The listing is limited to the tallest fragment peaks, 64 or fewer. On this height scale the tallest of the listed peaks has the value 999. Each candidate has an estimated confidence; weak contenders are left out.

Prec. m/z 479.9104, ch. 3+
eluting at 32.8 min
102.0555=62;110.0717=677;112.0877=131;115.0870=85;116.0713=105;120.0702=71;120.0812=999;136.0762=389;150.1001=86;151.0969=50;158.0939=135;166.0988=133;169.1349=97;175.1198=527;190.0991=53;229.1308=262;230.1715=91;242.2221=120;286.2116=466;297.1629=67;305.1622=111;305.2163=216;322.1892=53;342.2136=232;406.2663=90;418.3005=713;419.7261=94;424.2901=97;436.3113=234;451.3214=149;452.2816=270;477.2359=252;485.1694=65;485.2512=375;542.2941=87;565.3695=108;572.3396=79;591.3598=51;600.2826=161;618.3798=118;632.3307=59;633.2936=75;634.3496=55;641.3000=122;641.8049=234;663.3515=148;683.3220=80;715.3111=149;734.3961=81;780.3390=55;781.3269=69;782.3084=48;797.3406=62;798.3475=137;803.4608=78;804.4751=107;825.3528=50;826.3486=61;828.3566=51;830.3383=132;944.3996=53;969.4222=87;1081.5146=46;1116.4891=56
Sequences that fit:
* [TMTpro]-FRDDDYFR, very high
Calculated mass: 1436.7009 Da; Precursor mass error: +5.9 ppm; Backbone bonds with an ion: 7 of 7; From protein: Sparc/osteonectin, cwcv and kazal-like domains proteoglycan 1 (Spock1, A0A286YCI6); Location: 60-67; Taxon: Mus musculus; Residues whose order the peaks leave open: none
Identified fragments:
102.0555=62 [?];110.0717=677 [?];112.0877=131 [immonium R-NH3];115.0870=85 [?];116.0713=105 [?];120.0702=71 [?];120.0812=999 [immonium F];136.0762=389 [immonium Y];150.1001=86 [?];151.0969=50 [?];158.0939=135 [y1-NH3];166.0988=133 [?];169.1349=97 [?];175.1198=527 [y1];190.0991=53 [?];229.1308=262 [?];230.1715=91 [?];242.2221=120 [?];286.2116=466 [?];297.1629=67 [?];305.1622=111 [y2-NH3];305.2163=216 [intact tag];322.1892=53 [y2];342.2136=232 [?];406.2663=90 [?];418.3005=713 [?];419.7261=94 [b4^2+];424.2901=97 [a1];436.3113=234 [?];451.3214=149 [?];452.2816=270 [b1];477.2359=252 [b5^2+];485.1694=65 [?];485.2512=375 [y3];542.2941=87 [?];565.3695=108 [?];572.3396=79 [?];591.3598=51 [b2-NH3];600.2826=161 [y4];618.3798=118 [?];632.3307=59 [?];633.2936=75 [?];634.3496=55 [?];641.3000=122 [?];641.8049=234 [?];663.3515=148 [?];683.3220=80 [?];715.3111=149 [y5];734.3961=81 [?];780.3390=55 [?];781.3269=69 [?];782.3084=48 [?];797.3406=62 [?];798.3475=137 [?];803.4608=78 [?];804.4751=107 [?];825.3528=50 [?];826.3486=61 [?];828.3566=51 [?];830.3383=132 [y6];944.3996=53 [?];969.4222=87 [y7-NH3];1081.5146=46 [?];1116.4891=56 [?]

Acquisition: Organism: Mus musculus. Medial prefrontal cortex lysed in SDS buffer with protease inhibitors, reduced with DTT, alkylated with iodoacetamide, acetone precipitated, digested, TMT labelled; LC-MS/MS on Orbitrap Fusion Lumos. The proteins had been digested by trypsin. Which instrument? Orbitrap Fusion Lumos.